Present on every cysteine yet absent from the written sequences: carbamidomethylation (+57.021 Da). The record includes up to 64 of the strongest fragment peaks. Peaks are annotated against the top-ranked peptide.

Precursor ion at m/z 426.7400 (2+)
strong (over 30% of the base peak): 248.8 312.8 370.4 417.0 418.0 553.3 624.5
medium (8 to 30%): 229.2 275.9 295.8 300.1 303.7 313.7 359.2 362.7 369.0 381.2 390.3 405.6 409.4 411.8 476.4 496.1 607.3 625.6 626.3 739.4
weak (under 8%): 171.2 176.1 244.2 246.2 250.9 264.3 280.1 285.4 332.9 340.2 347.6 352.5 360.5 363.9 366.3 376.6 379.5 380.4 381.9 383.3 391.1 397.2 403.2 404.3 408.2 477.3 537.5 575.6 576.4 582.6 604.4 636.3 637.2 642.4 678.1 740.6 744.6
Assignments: 246.2 y2 +AR, 359.2 y3 +L, 496.1 y4 +H, 248.8 y4++, 553.3 y5 +G, 624.5 y6 +A, 312.8 y6++, 739.4 y7 +D, 370.4 y7++, 229.2 b2 +ID, 300.1 b3 +A, 607.3 b6 +GHL, 476.4 b5-H2O, 418.0 precursor-H2O++, 625.6 y6 iso1
Candidate: IDAGHLAR
Posterior probability: 99%
Could also be: nothing close
Modifications: none | Molecular formula: C36H61N13O11 | Monoisotopic mass: 851.4613 Da | Mass error: +4.8 ppm | Share of listed intensity explained: 55% | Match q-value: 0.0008 | Residues the ladder does not order: A7-R8

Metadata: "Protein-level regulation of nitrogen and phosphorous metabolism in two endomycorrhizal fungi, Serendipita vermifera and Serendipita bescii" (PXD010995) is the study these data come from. Sample origin: Serendipita vermifera MAFF 305830. Sample conditions: method: 2D LC-MS/MS, LTQ Orbitrap. Digestion protease: trypsin. Fragment masses are of low resolution, good to about 0.5 m/z.